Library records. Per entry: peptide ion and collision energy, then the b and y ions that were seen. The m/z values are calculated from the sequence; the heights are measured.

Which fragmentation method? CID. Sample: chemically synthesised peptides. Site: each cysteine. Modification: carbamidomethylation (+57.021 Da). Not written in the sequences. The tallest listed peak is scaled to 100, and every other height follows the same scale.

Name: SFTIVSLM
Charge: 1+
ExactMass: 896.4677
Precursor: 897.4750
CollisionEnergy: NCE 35
data:
  - {mz: 748.424, intensity: 100, ion: "b7"}
  - {mz: 663.375, intensity: 6, ion: "y6"}
  - {mz: 635.340, intensity: 40, ion: "b6"}
  - {mz: 562.327, intensity: 3, ion: "y5"}
  - {mz: 548.308, intensity: 43, ion: "b5"}
  - {mz: 449.243, intensity: 17, ion: "y4"}
  - {mz: 336.155, intensity: 3, ion: "b3"}

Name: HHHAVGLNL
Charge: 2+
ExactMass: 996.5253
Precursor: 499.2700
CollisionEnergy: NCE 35
data:
  - {mz: 866.438, intensity: 2, ion: "b8"}
  - {mz: 860.474, intensity: 7, ion: "y8"}
  - {mz: 752.395, intensity: 48, ion: "b7"}
  - {mz: 723.415, intensity: 18, ion: "y7"}
  - {mz: 639.311, intensity: 9, ion: "b6"}
  - {mz: 586.356, intensity: 9, ion: "y6"}
  - {mz: 582.290, intensity: 47, ion: "b5"}
  - {mz: 515.319, intensity: 12, ion: "y5"}
  - {mz: 483.221, intensity: 14, ion: "b4"}
  - {mz: 433.723, intensity: 100, ion: "b8++"}
  - {mz: 430.741, intensity: 34, ion: "y8++"}
  - {mz: 416.250, intensity: 21, ion: "y4"}
  - {mz: 412.184, intensity: 8, ion: "b3"}
  - {mz: 376.701, intensity: 34, ion: "b7++"}
  - {mz: 359.229, intensity: 4, ion: "y3"}
  - {mz: 320.159, intensity: 8, ion: "b6++"}
  - {mz: 291.648, intensity: 5, ion: "b5++"}
  - {mz: 275.125, intensity: 26, ion: "b2"}
  - {mz: 246.145, intensity: 26, ion: "y2"}
  - {mz: 242.114, intensity: 2, ion: "b4++"}

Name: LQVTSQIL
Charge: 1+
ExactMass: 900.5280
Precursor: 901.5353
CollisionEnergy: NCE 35
data:
  - {mz: 788.451, intensity: 4, ion: "y7"}
  - {mz: 770.441, intensity: 100, ion: "b7"}
  - {mz: 660.393, intensity: 8, ion: "y6"}
  - {mz: 657.357, intensity: 28, ion: "b6"}
  - {mz: 561.324, intensity: 5, ion: "y5"}
  - {mz: 529.298, intensity: 9, ion: "b5"}
  - {mz: 460.277, intensity: 4, ion: "y4"}
  - {mz: 442.266, intensity: 15, ion: "b4"}
  - {mz: 373.245, intensity: 1, ion: "y3"}
  - {mz: 341.218, intensity: 2, ion: "b3"}

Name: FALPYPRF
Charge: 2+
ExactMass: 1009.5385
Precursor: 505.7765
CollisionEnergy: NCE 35
data:
  - {mz: 792.440, intensity: 7, ion: "y6"}
  - {mz: 679.356, intensity: 100, ion: "y5"}
  - {mz: 592.313, intensity: 2, ion: "b5"}
  - {mz: 582.303, intensity: 2, ion: "y4"}
  - {mz: 419.240, intensity: 3, ion: "y3"}
  - {mz: 396.724, intensity: 43, ion: "y6++"}
  - {mz: 340.182, intensity: 10, ion: "y5++"}
  - {mz: 332.197, intensity: 32, ion: "b3"}
  - {mz: 219.113, intensity: 27, ion: "b2"}

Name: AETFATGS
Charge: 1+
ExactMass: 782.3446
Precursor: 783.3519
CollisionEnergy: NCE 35
data:
  - {mz: 678.309, intensity: 61, ion: "b7"}
  - {mz: 621.288, intensity: 100, ion: "b6"}
  - {mz: 583.272, intensity: 22, ion: "y6"}
  - {mz: 520.240, intensity: 55, ion: "b5"}
  - {mz: 482.225, intensity: 11, ion: "y5"}
  - {mz: 449.203, intensity: 11, ion: "b4"}
  - {mz: 335.156, intensity: 4, ion: "y4"}
  - {mz: 302.135, intensity: 10, ion: "b3"}
  - {mz: 264.119, intensity: 2, ion: "y3"}

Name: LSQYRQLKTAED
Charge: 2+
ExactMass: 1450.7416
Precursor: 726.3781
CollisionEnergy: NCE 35
data:
  - {mz: 1189.669, intensity: 3, ion: "b10"}
  - {mz: 1123.574, intensity: 6, ion: "y9"}
  - {mz: 1118.632, intensity: 10, ion: "b9"}
  - {mz: 1017.584, intensity: 100, ion: "b8"}
  - {mz: 960.511, intensity: 6, ion: "y8"}
  - {mz: 889.489, intensity: 86, ion: "b7"}
  - {mz: 804.410, intensity: 3, ion: "y7"}
  - {mz: 776.405, intensity: 18, ion: "b6"}
  - {mz: 676.351, intensity: 6, ion: "y6"}
  - {mz: 669.836, intensity: 24, ion: "y11++"}
  - {mz: 659.859, intensity: 81, ion: "b11++"}
  - {mz: 648.346, intensity: 15, ion: "b5"}
  - {mz: 626.320, intensity: 13, ion: "y10++"}
  - {mz: 595.338, intensity: 34, ion: "b10++"}
  - {mz: 563.267, intensity: 23, ion: "y5"}
  - {mz: 562.291, intensity: 3, ion: "y9++"}
  - {mz: 559.819, intensity: 65, ion: "b9++"}
  - {mz: 509.296, intensity: 13, ion: "b8++"}
  - {mz: 492.245, intensity: 3, ion: "b4"}
  - {mz: 445.248, intensity: 1, ion: "b7++"}
  - {mz: 435.172, intensity: 10, ion: "y4"}
  - {mz: 334.124, intensity: 2, ion: "y3"}
  - {mz: 329.182, intensity: 2, ion: "b3"}
  - {mz: 263.087, intensity: 6, ion: "y2"}

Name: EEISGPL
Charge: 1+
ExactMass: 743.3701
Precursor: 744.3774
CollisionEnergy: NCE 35
data:
  - {mz: 615.335, intensity: 2, ion: "y6"}
  - {mz: 613.283, intensity: 15, ion: "b6"}
  - {mz: 516.230, intensity: 75, ion: "b5"}
  - {mz: 486.292, intensity: 67, ion: "y5"}
  - {mz: 459.209, intensity: 25, ion: "b4"}
  - {mz: 373.208, intensity: 100, ion: "y4"}
  - {mz: 372.177, intensity: 19, ion: "b3"}
  - {mz: 286.176, intensity: 32, ion: "y3"}
  - {mz: 259.092, intensity: 9, ion: "b2"}
  - {mz: 229.155, intensity: 72, ion: "y2"}

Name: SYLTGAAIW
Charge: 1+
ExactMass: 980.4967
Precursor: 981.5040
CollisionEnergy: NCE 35
data:
  - {mz: 777.414, intensity: 100, ion: "b8"}
  - {mz: 731.409, intensity: 8, ion: "y7"}
  - {mz: 664.330, intensity: 48, ion: "b7"}
  - {mz: 618.325, intensity: 14, ion: "y6"}
  - {mz: 593.293, intensity: 9, ion: "b6"}
  - {mz: 517.277, intensity: 2, ion: "y5"}
  - {mz: 465.234, intensity: 2, ion: "b4"}
  - {mz: 389.218, intensity: 1, ion: "y3"}

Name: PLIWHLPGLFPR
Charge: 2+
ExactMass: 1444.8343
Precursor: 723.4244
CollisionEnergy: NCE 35
data:
  - {mz: 1271.730, intensity: 2, ion: "b11"}
  - {mz: 1235.705, intensity: 2, ion: "y10"}
  - {mz: 1174.677, intensity: 4, ion: "b10"}
  - {mz: 1122.621, intensity: 25, ion: "y9"}
  - {mz: 1027.609, intensity: 6, ion: "b9"}
  - {mz: 936.541, intensity: 44, ion: "y8"}
  - {mz: 914.525, intensity: 2, ion: "b8"}
  - {mz: 857.503, intensity: 3, ion: "b7"}
  - {mz: 799.482, intensity: 40, ion: "y7"}
  - {mz: 760.450, intensity: 51, ion: "b6"}
  - {mz: 686.398, intensity: 100, ion: "y6"}
  - {mz: 674.898, intensity: 4, ion: "y11++"}
  - {mz: 647.366, intensity: 25, ion: "b5"}
  - {mz: 636.369, intensity: 2, ion: "b11++"}
  - {mz: 618.356, intensity: 21, ion: "y10++"}
  - {mz: 589.346, intensity: 4, ion: "y5"}
  - {mz: 587.842, intensity: 5, ion: "b10++"}
  - {mz: 561.814, intensity: 16, ion: "y9++"}
  - {mz: 532.324, intensity: 2, ion: "y4"}
  - {mz: 510.307, intensity: 9, ion: "b4"}
  - {mz: 468.774, intensity: 5, ion: "y8++"}
  - {mz: 457.766, intensity: 2, ion: "b8++"}
  - {mz: 429.255, intensity: 2, ion: "b7++"}
  - {mz: 419.240, intensity: 6, ion: "y3"}
  - {mz: 324.228, intensity: 14, ion: "b3"}
  - {mz: 272.172, intensity: 3, ion: "y2"}
  - {mz: 211.144, intensity: 5, ion: "b2"}

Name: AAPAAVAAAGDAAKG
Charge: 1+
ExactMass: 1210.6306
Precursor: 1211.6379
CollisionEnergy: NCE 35
data:
  - {mz: 1140.601, intensity: 2, ion: "y14"}
  - {mz: 1136.606, intensity: 14, ion: "b14"}
  - {mz: 1069.564, intensity: 100, ion: "y13"}
  - {mz: 1008.511, intensity: 58, ion: "b13"}
  - {mz: 972.511, intensity: 4, ion: "y12"}
  - {mz: 937.474, intensity: 71, ion: "b12"}
  - {mz: 901.474, intensity: 14, ion: "y11"}
  - {mz: 866.437, intensity: 53, ion: "b11"}
  - {mz: 830.437, intensity: 13, ion: "y10"}
  - {mz: 751.410, intensity: 21, ion: "b10"}
  - {mz: 731.368, intensity: 36, ion: "y9"}
  - {mz: 694.388, intensity: 43, ion: "b9"}
  - {mz: 660.331, intensity: 31, ion: "y8"}
  - {mz: 623.351, intensity: 57, ion: "b8"}
  - {mz: 589.294, intensity: 18, ion: "y7"}
  - {mz: 552.314, intensity: 38, ion: "b7"}
  - {mz: 518.257, intensity: 15, ion: "y6"}
  - {mz: 481.277, intensity: 26, ion: "b6"}
  - {mz: 461.235, intensity: 1, ion: "y5"}
  - {mz: 382.208, intensity: 10, ion: "b5"}

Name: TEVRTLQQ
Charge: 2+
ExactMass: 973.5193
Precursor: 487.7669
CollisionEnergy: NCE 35
data:
  - {mz: 828.457, intensity: 100, ion: "b7"}
  - {mz: 744.436, intensity: 66, ion: "y6"}
  - {mz: 700.399, intensity: 42, ion: "b6"}
  - {mz: 645.368, intensity: 26, ion: "y5"}
  - {mz: 587.315, intensity: 3, ion: "b5"}
  - {mz: 437.243, intensity: 4, ion: "y7++"}
  - {mz: 414.732, intensity: 16, ion: "b7++"}
  - {mz: 388.219, intensity: 5, ion: "y3"}
  - {mz: 372.722, intensity: 2, ion: "y6++"}
  - {mz: 330.166, intensity: 10, ion: "b3"}
  - {mz: 275.135, intensity: 20, ion: "y2"}
  - {mz: 231.098, intensity: 42, ion: "b2"}
  - {mz: 147.076, intensity: 17, ion: "y1"}

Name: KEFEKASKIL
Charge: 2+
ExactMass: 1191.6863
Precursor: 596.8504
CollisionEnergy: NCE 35
data:
  - {mz: 1064.599, intensity: 9, ion: "y9"}
  - {mz: 948.515, intensity: 10, ion: "b8"}
  - {mz: 935.556, intensity: 10, ion: "y8"}
  - {mz: 820.420, intensity: 4, ion: "b7"}
  - {mz: 788.488, intensity: 2, ion: "y7"}
  - {mz: 733.388, intensity: 2, ion: "b6"}
  - {mz: 662.351, intensity: 4, ion: "b5"}
  - {mz: 659.445, intensity: 5, ion: "y6"}
  - {mz: 534.256, intensity: 4, ion: "b4"}
  - {mz: 532.803, intensity: 13, ion: "y9++"}
  - {mz: 531.350, intensity: 100, ion: "y5"}
  - {mz: 474.761, intensity: 25, ion: "b8++"}
  - {mz: 468.282, intensity: 2, ion: "y8++"}
  - {mz: 460.313, intensity: 2, ion: "y4"}
  - {mz: 405.213, intensity: 1, ion: "b3"}
  - {mz: 373.281, intensity: 2, ion: "y3"}
  - {mz: 258.145, intensity: 2, ion: "b2"}
  - {mz: 245.186, intensity: 4, ion: "y2"}

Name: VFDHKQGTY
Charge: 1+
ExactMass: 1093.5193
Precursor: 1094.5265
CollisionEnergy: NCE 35
data:
  - {mz: 995.458, intensity: 4, ion: "y8"}
  - {mz: 913.453, intensity: 80, ion: "b8"}
  - {mz: 848.390, intensity: 20, ion: "y7"}
  - {mz: 812.405, intensity: 28, ion: "b7"}
  - {mz: 755.383, intensity: 57, ion: "b6"}
  - {mz: 733.363, intensity: 100, ion: "y6"}
  - {mz: 627.325, intensity: 90, ion: "b5"}
  - {mz: 596.304, intensity: 36, ion: "y5"}
  - {mz: 499.230, intensity: 24, ion: "b4"}
  - {mz: 468.209, intensity: 3, ion: "y4"}